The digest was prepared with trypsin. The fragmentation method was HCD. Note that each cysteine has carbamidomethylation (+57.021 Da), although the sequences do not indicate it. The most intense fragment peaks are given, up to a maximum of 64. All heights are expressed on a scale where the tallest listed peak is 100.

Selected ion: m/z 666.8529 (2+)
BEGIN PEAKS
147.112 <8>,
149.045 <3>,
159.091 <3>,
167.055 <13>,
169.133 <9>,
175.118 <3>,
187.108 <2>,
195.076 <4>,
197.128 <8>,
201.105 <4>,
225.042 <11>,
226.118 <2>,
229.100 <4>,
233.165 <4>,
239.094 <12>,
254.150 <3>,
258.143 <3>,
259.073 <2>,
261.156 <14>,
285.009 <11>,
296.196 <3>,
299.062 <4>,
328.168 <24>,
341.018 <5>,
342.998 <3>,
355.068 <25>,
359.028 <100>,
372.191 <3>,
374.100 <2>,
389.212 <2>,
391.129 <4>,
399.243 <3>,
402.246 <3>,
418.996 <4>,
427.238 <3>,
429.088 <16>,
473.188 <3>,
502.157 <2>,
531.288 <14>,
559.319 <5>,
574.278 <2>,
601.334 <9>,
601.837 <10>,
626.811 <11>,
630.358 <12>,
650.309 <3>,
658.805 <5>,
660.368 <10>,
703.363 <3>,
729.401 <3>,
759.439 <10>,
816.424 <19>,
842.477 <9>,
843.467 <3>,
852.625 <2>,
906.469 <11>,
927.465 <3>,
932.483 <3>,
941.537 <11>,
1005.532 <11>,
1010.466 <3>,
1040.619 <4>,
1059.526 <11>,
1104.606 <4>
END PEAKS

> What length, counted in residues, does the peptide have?
It contains 12 residues.

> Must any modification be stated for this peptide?
Yes, the peptide is modified: oxidation on M5.

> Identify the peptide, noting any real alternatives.
MPVVM[Oxidation]VTGLQNK, probability 99%

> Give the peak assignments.
328.168 = b3; 261.156 = y2; 906.469 = y8; 1005.532 = y9; 941.537 = y9-CH4SO; 601.837 = y11^2 M+1; 660.368 = y6; 759.439 = y7; 601.334 = y11^2; 842.477 = y8-CH4SO; 147.112 = y1; 559.319 = y5; 229.100 = b2; 201.105 = a2; 1104.606 = y10; 296.196 = int PVV; 427.238 = b4; 372.191 = y3-NH3; 258.143 = int VTG; 399.243 = a4; 574.278 = b5; 389.212 = y3
Likely interfering peptide: QM[Oxidation]DQWVELNR/2 at m/z 667.81, with 175.118 = y1; 391.129 = b3; 402.246 = y3; 531.288 = y4; 630.358 = y5; 1059.526 = y8